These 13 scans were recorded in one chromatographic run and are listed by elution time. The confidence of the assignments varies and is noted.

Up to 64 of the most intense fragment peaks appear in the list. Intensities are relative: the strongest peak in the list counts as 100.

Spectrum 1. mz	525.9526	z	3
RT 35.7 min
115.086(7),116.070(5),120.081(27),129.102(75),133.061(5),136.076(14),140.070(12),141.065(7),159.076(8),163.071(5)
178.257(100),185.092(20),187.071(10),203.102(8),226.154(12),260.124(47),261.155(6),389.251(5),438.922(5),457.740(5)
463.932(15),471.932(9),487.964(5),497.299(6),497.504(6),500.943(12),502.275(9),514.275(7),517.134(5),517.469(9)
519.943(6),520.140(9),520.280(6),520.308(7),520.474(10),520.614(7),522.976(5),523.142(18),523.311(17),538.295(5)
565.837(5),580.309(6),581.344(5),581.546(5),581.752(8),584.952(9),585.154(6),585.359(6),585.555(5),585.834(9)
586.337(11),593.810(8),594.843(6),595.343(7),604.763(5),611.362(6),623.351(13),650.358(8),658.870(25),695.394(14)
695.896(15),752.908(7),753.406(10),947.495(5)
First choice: ADAKRYIEKIQPSG
Certainty: firm, 99%
Alternative assignments: -
Fragment assignments: 136.08 = Imm-Y, 159.08 = a(2), 163.07 = y(2), 185.09 = b(4)-NH3++, 187.07 = b(2), 260.12 = y(3), 463.93 = y(12)+++, 502.28 = y(13)+++, 520.28 = prec-NH3+++, 520.61 = prec-NH3+++ 13C, 538.30 = b(9)++, 585.83 = b(10)-H2O++, 586.34 = b(10)-H2O++ 13C, 594.84 = b(10)++, 595.34 = b(10)++ 13C, 650.36 = b(11)-NH3++, 658.87 = b(11)++, 695.39 = y(12)++, 695.90 = y(12)++ 13C, 752.91 = y(13)++, 753.41 = y(13)++ 13C, 947.50 = b(8)

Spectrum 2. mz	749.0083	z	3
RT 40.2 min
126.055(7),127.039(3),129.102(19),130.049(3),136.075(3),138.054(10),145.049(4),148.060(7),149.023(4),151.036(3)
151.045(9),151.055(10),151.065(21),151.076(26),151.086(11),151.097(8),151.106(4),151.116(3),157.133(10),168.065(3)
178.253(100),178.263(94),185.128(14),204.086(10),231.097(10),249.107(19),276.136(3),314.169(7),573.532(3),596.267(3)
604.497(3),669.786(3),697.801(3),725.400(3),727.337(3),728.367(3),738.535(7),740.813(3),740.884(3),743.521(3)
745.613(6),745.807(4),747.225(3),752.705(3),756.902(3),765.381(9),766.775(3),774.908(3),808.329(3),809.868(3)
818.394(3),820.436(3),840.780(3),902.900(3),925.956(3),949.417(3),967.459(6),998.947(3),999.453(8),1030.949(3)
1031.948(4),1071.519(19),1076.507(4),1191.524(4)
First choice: LAEQAERYDDMASAM(+15.99)KAVTE
Certainty: fair, 65%
Alternative assignments: LAEQAERYDDM(+15.99)ASAMKAVTE [speculative, 25%]
Fragment assignments, assuming the first: 130.05 = y(1)-H2O, 136.08 = Imm-Y, 148.06 = y(1), 157.13 = a(2), 185.13 = b(2), 231.10 = y(2)-H2O, 249.11 = y(2), 314.17 = b(3), 596.27 = b(10)++, 740.81 = b(13)++, 765.38 = y(7), 949.42 = b(17)++, 998.95 = b(18)++, 999.45 = b(18)++ 13C, 1030.95 = y(18)++, 1076.51 = b(9), 1191.52 = b(10)

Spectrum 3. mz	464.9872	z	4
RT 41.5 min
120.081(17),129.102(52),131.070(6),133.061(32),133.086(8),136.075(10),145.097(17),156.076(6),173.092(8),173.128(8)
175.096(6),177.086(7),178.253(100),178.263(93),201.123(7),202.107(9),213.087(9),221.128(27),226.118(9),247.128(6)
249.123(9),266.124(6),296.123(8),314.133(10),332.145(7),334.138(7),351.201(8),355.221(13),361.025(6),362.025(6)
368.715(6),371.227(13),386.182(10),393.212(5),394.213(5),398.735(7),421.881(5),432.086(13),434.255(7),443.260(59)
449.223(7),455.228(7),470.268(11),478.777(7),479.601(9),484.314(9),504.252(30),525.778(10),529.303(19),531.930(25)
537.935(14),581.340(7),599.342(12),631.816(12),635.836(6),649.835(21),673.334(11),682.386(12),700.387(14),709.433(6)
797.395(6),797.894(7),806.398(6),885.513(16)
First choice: TFHQYSVKLGHPDTLN
Certainty: good, 90%
Alternative assignments: -
Fragment assignments: 120.08 = Imm-F, 133.06 = y(1), 136.08 = Imm-Y, 221.13 = a(2), 249.12 = b(2), 296.12 = int. PDT-H2O, 314.13 = int. PDT, 386.18 = b(3), 394.21 = y(11)+++, 504.25 = b(13)+++, 537.94 = b(14)+++, 649.84 = b(11)++, 797.40 = b(14)-H2O++, 797.89 = b(14)-H2O++ 13C, 806.40 = b(14)++

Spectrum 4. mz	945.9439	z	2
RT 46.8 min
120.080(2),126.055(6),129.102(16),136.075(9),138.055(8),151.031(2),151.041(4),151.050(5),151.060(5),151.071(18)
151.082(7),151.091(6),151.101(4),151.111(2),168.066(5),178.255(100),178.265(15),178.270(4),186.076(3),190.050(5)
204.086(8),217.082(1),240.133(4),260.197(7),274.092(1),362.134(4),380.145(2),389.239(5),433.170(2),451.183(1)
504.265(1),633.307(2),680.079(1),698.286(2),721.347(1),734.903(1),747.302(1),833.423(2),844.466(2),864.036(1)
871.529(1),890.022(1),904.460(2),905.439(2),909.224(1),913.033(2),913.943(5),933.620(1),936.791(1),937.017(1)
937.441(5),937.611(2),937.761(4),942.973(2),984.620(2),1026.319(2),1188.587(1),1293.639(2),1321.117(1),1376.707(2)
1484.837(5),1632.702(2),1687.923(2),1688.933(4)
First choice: ESYAFNM(+15.99)KATVEDEKL
Certainty: good, 90%
Alternative assignments: -
Fragment assignments: 120.08 = Imm-F, 136.08 = Imm-Y, 217.08 = b(2), 260.20 = y(2), 362.13 = b(3)-H2O, 380.15 = b(3), 389.24 = y(3), 433.17 = b(4)-H2O, 451.18 = b(4), 504.27 = y(4), 633.31 = y(5), 833.42 = y(7), 904.46 = y(8), 913.94 = prec-CH4SO++, 1293.64 = y(11), 1376.71 = y(12)-CH4SO

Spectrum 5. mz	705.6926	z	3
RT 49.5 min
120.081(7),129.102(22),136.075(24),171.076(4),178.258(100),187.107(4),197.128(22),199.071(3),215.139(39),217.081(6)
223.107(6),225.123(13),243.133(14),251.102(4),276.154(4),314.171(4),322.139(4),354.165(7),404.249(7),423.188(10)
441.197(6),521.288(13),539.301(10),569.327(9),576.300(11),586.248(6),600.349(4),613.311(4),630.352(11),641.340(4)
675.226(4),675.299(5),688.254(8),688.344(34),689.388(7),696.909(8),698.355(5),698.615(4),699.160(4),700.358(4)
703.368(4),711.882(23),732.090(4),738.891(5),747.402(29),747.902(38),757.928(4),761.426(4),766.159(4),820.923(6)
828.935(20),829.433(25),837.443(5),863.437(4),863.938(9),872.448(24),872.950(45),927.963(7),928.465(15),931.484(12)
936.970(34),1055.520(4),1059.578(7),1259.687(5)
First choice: ELESYAYSLKNQIGDKEK
Certainty: firm, 99%
Alternative assignments: -
Fragment assignments: 129.10 = y(1)-H2O, 136.08 = Imm-Y, 199.07 = int. ES-H2O, 215.14 = a(2), 217.08 = int. ES, 223.11 = int. SY-CO, 225.12 = b(2)-H2O, 243.13 = b(2), 251.10 = int. SY, 276.15 = y(2), 322.14 = int. SYA, 354.17 = b(3)-H2O, 404.25 = y(3), 441.20 = b(4)-H2O, 521.29 = y(9)-H2O++, 576.30 = y(5), 630.35 = y(11)++, 675.30 = b(6)-H2O, 689.39 = y(6), 703.37 = y(12)-NH3++, 711.88 = y(12)++, 738.89 = y(13)-NH3++, 747.40 = y(13)++, 747.90 = y(13)++ 13C, 828.94 = y(14)++, 829.43 = y(14)++ 13C, 863.44 = y(15)-H2O++, 863.94 = y(15)-NH3++, 872.45 = y(15)++, 872.95 = y(15)++ 13C, 927.96 = y(16)-H2O++, 928.47 = y(16)-NH3++, 931.48 = y(8), 936.97 = y(16)++, 1059.58 = y(9), 1259.69 = y(11)

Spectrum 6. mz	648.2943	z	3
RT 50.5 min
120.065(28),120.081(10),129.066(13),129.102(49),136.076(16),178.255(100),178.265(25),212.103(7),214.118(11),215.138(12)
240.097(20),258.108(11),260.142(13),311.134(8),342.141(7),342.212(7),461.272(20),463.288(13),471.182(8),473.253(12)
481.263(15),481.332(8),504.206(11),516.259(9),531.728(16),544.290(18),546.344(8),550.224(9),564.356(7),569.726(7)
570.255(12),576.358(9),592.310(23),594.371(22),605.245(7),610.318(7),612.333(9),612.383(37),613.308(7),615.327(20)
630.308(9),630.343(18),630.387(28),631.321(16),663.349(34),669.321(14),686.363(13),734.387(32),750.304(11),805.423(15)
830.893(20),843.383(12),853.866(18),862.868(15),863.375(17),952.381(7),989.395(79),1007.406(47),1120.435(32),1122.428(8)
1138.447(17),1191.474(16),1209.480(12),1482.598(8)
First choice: EQAERYDDMAAAMKNVT
Certainty: firm, 99%
Alternative assignments: -
Fragment assignments: 120.07 = y(1), 136.08 = Imm-Y, 214.12 = int. NV, 240.10 = b(2)-H2O, 258.11 = b(2), 260.14 = int. MK, 311.13 = b(3)-H2O, 342.21 = int. KNV, 461.27 = y(4), 473.25 = int. MKNV, 504.21 = b(8)++, 550.22 = int. RYDD, 569.73 = b(9)++, 592.31 = y(5), 605.25 = b(10)++, 663.35 = y(6), 734.39 = y(7), 805.42 = y(8), 843.38 = y(15)++, 853.87 = b(15)-H2O++, 862.87 = b(15)++, 863.38 = b(15)++ 13C, 989.40 = b(8)-H2O, 1007.41 = b(8), 1120.44 = b(9)-H2O, 1138.45 = b(9), 1191.47 = b(10)-H2O, 1209.48 = b(10), 1482.60 = b(13)

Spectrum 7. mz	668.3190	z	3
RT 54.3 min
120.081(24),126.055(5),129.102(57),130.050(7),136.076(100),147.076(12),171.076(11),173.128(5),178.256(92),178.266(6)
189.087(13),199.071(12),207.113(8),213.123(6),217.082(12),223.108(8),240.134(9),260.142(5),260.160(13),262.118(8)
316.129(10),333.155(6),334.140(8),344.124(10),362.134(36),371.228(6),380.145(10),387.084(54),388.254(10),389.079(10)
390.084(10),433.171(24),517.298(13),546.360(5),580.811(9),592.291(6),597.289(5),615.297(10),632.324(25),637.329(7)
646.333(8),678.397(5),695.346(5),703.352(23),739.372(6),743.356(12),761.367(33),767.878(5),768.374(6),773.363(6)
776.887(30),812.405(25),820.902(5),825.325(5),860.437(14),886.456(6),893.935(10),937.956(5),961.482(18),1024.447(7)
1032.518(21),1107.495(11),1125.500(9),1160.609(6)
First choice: ESYAFNMKATVEDEKLQ
Certainty: firm, 99%
Alternative assignments: -
Fragment assignments: 120.08 = Imm-F, 130.05 = y(1)-NH3, 136.08 = Imm-Y, 147.08 = y(1), 189.09 = a(2), 199.07 = b(2)-H2O, 217.08 = b(2), 260.14 = int. MK, 260.16 = y(2), 262.12 = int. FN, 333.16 = int. AFN, 362.13 = b(3)-H2O, 371.23 = y(3)-NH3, 380.15 = b(3), 388.25 = y(3), 433.17 = b(4)-H2O, 517.30 = y(4), 580.81 = y(10)++, 615.30 = y(5)-NH3, 632.32 = y(5), 637.33 = y(11)-H2O++, 646.33 = y(11)++, 703.35 = y(12)++, 743.36 = y(6)-H2O, 761.37 = y(6), 767.88 = y(13)-H2O++, 768.37 = y(13)-NH3++, 776.89 = y(13)++, 812.41 = y(14)++, 825.33 = b(7)-H2O, 860.44 = y(7), 893.94 = y(15)++, 961.48 = y(8), 1024.45 = b(9)-H2O, 1032.52 = y(9), 1125.50 = b(10)-H2O, 1160.61 = y(10)

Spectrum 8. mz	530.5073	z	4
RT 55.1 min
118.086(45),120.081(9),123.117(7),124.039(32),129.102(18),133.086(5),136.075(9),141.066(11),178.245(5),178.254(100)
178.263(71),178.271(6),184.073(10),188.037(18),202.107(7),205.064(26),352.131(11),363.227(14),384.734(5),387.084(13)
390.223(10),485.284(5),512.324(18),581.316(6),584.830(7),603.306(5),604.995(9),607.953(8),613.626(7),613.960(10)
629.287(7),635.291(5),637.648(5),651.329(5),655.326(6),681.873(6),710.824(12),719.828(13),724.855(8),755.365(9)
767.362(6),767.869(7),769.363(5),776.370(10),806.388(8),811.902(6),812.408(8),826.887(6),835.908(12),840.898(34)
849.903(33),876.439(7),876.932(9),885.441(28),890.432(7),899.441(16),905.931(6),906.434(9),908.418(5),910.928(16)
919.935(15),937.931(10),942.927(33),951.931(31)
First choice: GM(+15.99)FLYEYARRHPDYSVV
Certainty: good, 90%
Alternative assignments: -
Fragment assignments: 118.09 = y(1), 120.08 = Imm-F, 136.08 = Imm-Y, 141.07 = b(2)-CH4SO, 205.06 = b(2), 352.13 = b(3), 769.36 = b(12)++, 826.89 = b(13)++, 908.42 = b(14)++, 942.93 = b(15)-H2O++, 951.93 = b(15)++

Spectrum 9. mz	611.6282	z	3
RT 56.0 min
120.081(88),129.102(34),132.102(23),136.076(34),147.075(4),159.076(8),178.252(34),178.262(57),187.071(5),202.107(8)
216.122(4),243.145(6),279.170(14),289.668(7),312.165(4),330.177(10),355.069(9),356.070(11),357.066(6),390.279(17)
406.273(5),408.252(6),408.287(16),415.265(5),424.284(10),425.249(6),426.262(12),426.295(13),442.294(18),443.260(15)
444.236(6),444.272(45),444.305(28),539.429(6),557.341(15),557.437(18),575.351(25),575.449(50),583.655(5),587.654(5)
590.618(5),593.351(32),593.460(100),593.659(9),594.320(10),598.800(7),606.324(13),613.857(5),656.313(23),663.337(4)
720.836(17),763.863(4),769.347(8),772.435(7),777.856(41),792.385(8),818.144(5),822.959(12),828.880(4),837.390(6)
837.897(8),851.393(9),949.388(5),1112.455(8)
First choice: GGKSIYGEKFEDENFI
Certainty: firm, 99%
Alternative assignments: -
Fragment assignments: 120.08 = Imm-F, 132.10 = y(1), 136.08 = Imm-Y, 243.15 = b(3), 279.17 = y(2), 312.17 = b(4)-H2O, 330.18 = b(4), 415.27 = a(5), 425.25 = b(5)-H2O, 443.26 = b(5), 598.80 = b(11)++, 606.32 = b(6), 656.31 = b(12)++, 720.84 = b(13)++, 769.35 = b(14)-NH3++, 777.86 = b(14)++, 792.39 = b(8), 851.39 = b(15)++

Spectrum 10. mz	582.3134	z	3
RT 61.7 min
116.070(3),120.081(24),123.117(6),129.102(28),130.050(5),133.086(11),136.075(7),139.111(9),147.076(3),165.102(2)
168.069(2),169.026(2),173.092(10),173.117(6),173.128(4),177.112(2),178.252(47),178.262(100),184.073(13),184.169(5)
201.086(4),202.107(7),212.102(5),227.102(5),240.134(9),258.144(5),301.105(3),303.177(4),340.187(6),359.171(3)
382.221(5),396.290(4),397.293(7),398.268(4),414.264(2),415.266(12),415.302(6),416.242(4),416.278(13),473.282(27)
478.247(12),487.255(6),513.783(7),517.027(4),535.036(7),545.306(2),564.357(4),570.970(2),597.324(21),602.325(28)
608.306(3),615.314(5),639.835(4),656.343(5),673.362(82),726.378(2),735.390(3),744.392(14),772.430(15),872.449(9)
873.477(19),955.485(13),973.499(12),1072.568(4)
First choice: KEPELFQTVAEGLRQ
Certainty: firm, 99%
Alternative assignments: -
Fragment assignments: 120.08 = Imm-F, 130.05 = y(1)-NH3, 147.08 = y(1), 173.09 = int. AE-CO, 201.09 = int. AE, 227.10 = int. EP, 240.13 = b(2)-H2O, 258.14 = b(2), 303.18 = y(2), 340.19 = int. PEL, 473.28 = y(4), 478.25 = b(8)-H2O++, 487.26 = b(8)++, 597.32 = b(5), 602.33 = y(5), 615.31 = int. PELFQ, 673.36 = y(6), 726.38 = b(6)-H2O, 735.39 = y(13)-H2O++, 744.39 = b(6), 772.43 = y(7), 872.45 = b(7), 873.48 = y(8), 955.49 = b(8)-H2O, 973.50 = b(8), 1072.57 = b(9)

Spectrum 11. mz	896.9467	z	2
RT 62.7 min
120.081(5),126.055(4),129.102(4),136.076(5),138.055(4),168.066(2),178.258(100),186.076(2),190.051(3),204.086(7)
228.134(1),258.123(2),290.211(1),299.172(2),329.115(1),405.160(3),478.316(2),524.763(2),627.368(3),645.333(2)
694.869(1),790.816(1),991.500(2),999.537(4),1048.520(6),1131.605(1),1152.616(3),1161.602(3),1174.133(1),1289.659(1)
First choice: AWQKFTASAGIQVVGDD
Certainty: good, 90%
Alternative assignments: -
Fragment assignments: 120.08 = Imm-F, 258.12 = b(2), 405.16 = y(4), 524.76 = b(10)++, 645.33 = b(12)++, 694.87 = b(13)++, 991.50 = b(9), 1048.52 = b(10), 1161.60 = b(11), 1289.66 = b(12)

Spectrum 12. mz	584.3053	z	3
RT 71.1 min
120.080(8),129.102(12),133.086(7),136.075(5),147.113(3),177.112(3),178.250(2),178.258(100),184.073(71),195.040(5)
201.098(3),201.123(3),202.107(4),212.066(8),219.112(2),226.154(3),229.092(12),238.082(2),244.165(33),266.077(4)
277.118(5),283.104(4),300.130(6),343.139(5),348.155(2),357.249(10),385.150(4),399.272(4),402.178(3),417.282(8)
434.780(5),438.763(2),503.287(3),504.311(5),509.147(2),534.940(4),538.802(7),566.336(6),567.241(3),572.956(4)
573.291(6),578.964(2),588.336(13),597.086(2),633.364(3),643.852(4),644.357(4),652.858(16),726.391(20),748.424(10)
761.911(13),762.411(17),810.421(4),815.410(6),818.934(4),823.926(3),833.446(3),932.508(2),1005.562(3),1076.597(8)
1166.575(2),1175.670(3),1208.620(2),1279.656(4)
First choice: NNAFEVAEKYLDIPK
Certainty: firm, 99%
Alternative assignments: -
Fragment assignments: 120.08 = Imm-F, 129.10 = y(1)-H2O, 136.08 = Imm-Y, 147.11 = y(1), 201.10 = a(2), 212.07 = b(2)-NH3, 226.15 = y(2)-H2O, 229.09 = b(2), 244.17 = y(2), 283.10 = b(3)-NH3, 300.13 = b(3), 348.16 = int. AFE, 357.25 = y(3), 438.76 = y(7)++, 503.29 = y(8)++, 538.80 = y(9)++, 588.34 = y(10)++, 643.85 = y(11)-H2O++, 644.36 = y(11)-H2O++ 13C, 652.86 = y(11)++, 726.39 = y(12)++, 748.42 = y(6), 761.91 = y(13)++, 762.41 = y(13)++ 13C, 810.42 = y(14)-NH3++, 818.93 = y(14)++, 1005.56 = y(8), 1076.60 = y(9), 1175.67 = y(10)

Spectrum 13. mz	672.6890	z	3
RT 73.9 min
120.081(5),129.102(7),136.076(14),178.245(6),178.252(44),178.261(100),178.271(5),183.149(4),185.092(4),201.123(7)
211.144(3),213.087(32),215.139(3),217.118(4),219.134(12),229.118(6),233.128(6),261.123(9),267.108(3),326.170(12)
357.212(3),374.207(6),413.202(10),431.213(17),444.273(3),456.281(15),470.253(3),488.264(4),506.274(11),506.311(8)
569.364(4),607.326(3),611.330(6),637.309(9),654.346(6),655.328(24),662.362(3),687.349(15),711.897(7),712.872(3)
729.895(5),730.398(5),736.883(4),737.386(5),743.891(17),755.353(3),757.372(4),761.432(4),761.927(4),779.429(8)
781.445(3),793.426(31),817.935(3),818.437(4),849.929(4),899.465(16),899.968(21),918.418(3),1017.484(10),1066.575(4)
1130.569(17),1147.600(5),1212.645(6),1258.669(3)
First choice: YPLPHM(+15.99)YVIKDLVPDLS
Certainty: firm, 99%
Alternative assignments: -
Fragment assignments: 136.08 = Imm-Y, 201.12 = y(2)-H2O, 219.13 = y(2), 233.13 = a(2), 261.12 = b(2), 326.17 = int. PDL, 357.21 = int. IKD, 374.21 = b(3), 413.20 = y(4)-H2O, 431.21 = y(4), 456.28 = int. VIKD, 687.35 = b(11)++, 743.89 = b(12)++, 755.35 = b(6), 757.37 = int. PHM(+15.99)YVI, 793.43 = b(13)++, 899.47 = b(15)++, 899.97 = b(15)++ 13C, 918.42 = b(7), 1017.48 = b(8), 1066.58 = b(9)-CH4SO, 1130.57 = b(9), 1258.67 = b(10)

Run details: The sample comes from Homo sapiens. Sample details: material: brain tumor tissue; clinical group: medulloblastoma; extract: HLA class II immunoprecipitation (Tü39 and L243). Prep note: protease digestion skipped. Instrument and fragmentation method: Orbitrap Fusion Lumos, HCD.